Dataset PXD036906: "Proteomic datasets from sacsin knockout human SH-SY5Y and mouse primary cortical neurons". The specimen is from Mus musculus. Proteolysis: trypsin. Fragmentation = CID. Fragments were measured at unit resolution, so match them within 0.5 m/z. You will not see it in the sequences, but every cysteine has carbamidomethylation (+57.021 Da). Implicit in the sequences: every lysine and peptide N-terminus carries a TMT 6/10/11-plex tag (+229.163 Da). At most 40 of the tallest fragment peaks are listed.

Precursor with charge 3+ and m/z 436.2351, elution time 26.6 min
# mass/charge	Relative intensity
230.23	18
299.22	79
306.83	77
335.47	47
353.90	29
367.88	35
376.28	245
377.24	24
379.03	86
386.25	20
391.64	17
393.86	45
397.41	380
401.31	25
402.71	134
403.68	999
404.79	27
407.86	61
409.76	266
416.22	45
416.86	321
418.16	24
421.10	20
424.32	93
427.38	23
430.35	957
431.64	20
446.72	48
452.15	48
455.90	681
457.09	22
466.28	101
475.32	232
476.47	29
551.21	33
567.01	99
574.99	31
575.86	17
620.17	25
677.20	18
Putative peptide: S[+79.9663]PGSGHVK 99%
PTMs: phosphorylation on S1; Molecular formula: C48[13C]8H94N13[15N]2O18P; Calculated monoisotopic mass: 1305.6848 Da; Precursor mass error: -1.0 ppm; Cleavages seen: 5 of 7; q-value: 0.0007; Measured neutral mass: 1305.683 Da
Assigned peaks: 403.68 p-H3PO4^3+, 430.35 p-H2O^3+, 455.90 y7^2+, 397.41 b1, 416.86 b6^2+, 376.28 y1, 475.32 y2, 466.28 b7^2+ or a2, 379.03 y5^2+, 299.22 b5-H3PO4^2+, 335.47 y4^2+, 367.88 b6-H3PO4^2+, 551.21 b3, 476.47 y2 isotope, 377.24 y1 isotope